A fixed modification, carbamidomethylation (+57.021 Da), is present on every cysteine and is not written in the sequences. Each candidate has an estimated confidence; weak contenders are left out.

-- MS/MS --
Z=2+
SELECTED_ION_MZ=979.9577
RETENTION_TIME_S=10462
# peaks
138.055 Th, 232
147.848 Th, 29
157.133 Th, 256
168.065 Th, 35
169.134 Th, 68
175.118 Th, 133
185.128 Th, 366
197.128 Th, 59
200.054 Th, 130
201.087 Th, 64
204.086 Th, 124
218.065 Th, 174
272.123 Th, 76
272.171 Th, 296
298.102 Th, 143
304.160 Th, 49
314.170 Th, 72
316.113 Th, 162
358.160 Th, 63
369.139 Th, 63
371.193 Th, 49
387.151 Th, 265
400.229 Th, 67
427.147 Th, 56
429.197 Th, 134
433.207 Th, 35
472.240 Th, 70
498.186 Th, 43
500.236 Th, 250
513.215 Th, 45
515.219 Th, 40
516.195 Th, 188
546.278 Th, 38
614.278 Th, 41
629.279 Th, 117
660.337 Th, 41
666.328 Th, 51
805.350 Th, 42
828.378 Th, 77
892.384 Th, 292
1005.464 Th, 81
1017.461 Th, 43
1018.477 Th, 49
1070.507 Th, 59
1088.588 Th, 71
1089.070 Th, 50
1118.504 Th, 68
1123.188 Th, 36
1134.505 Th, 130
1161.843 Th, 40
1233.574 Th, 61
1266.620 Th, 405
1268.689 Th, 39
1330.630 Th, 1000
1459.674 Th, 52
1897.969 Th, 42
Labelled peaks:
175.118  y1 +R
272.171  y2 +P
400.229  y4 +GA
805.350  y7 +EEM(+15.99)
892.384  y8 +S
1005.464  y9 +L
1134.505  y10 +E
1233.574  y11 +V
1330.630  y12 +P
1459.674  y13 +E
185.128  b2 +AI
314.170  b3 +E
429.197  b4 +D
500.236  b5 +A
629.279  b6 +E
828.378  y8-64
1070.507  y10-64
157.133  a2
472.240  a5
169.134  internal PV-28
197.128  internal PV
201.087  internal AE
298.102  internal EDA-18
316.113  internal EDA
358.160  internal IED
Candidates: {"AIEDAEPVELSEEM(+15.99)GAPR": "confident"}
Mods: oxidation on M14 | Formula: C81H131N21O33S | Mass error: +3.6 ppm | Explained intensity: 61% | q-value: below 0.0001 | Protein match: Uncharacterized protein (TRIADDRAFT_63428, B3SAR2) | Protein positions: 399-416 | Order not shown by the fragments: A1-I2, E12-M14, G15-A16

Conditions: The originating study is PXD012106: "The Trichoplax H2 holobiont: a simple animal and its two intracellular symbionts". Sample origin: Trichoplax sp. H2. Conditions of this sample: material: whole animals. Digestion was done with trypsin. The instrument was Q Exactive, and the fragmentation method was HCD.